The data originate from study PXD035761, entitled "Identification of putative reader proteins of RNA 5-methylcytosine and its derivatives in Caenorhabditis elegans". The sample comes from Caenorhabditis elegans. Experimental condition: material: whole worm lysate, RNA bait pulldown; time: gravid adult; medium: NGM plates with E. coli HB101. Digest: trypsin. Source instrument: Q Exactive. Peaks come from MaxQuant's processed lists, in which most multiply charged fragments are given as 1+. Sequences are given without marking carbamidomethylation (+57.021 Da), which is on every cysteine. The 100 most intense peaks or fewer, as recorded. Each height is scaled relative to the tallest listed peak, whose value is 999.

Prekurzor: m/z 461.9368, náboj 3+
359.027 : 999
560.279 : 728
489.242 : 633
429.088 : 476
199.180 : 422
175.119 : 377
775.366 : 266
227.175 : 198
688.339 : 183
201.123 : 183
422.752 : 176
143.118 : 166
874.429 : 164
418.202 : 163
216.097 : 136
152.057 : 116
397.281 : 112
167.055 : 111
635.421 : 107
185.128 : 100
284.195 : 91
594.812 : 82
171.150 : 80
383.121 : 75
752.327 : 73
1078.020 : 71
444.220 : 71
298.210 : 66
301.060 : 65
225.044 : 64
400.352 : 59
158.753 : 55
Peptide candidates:
#1 LLLAVVSGAAAQDR (firm, 99%)
PTMs: none
Chemical formula: C60H106N18O19
Monoisotopic mass: 1382.7882 Da
Backbone bonds with an ion: 8 of 13
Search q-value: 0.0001
Source protein: Eukaryotic translation initiation factor 3 subunit A (egl-45, P34339)
Location: 128-141
Precursor neutral mass: 1382.789 Da
Annotation:
mz,ion
175.119,y1
418.202,y3
489.242,y4
560.279,y5
688.339,y7
775.366,y8
874.429,y9
227.175,b2
199.180,a2
185.128,int. LA
216.097,int. SGA
284.195,int. LAV
298.210,int. LLA
397.281,int. LLAV